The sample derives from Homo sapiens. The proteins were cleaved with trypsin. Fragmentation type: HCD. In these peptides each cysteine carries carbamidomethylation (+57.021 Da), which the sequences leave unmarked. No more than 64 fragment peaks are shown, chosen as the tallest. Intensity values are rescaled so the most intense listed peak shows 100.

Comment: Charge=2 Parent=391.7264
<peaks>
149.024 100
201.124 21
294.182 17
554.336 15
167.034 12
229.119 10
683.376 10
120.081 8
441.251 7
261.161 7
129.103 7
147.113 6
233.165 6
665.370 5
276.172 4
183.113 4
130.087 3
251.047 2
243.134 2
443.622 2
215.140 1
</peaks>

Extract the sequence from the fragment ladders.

Given a precursor m/z of 391.7264 and a charge of 2+, the neutral mass equals 781.438 Da.

y series | from C-terminus | start H2O + H+ (19.018):
y1 147.113: +128.095 = K
y2 294.182: +147.069 = F
y3 441.251: +147.069 = F
y4 554.336: +113.085 = L/I
y5 683.376: +129.040 = E
Remainder from the last y ion to MH+: 99.07 = V

The matching sequence is VELFFK, which has a calculated mass of 781.437 Da. The steps do not tell L from I, so the letters chosen there are not shown by the ladders.

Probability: 99%
Annotation: 120.081 imm F, 129.103 y1-H2O, 130.087 y1-NH3, 147.113 y1, 201.124 a2, 215.140 int. EL-CO, 229.119 b2, 233.165 int. LF-CO, 243.134 int. EL, 261.161 int. LF, 276.172 y2-H2O, 294.182 y2, 441.251 y3, 554.336 y4, 665.370 y5-H2O, 683.376 y5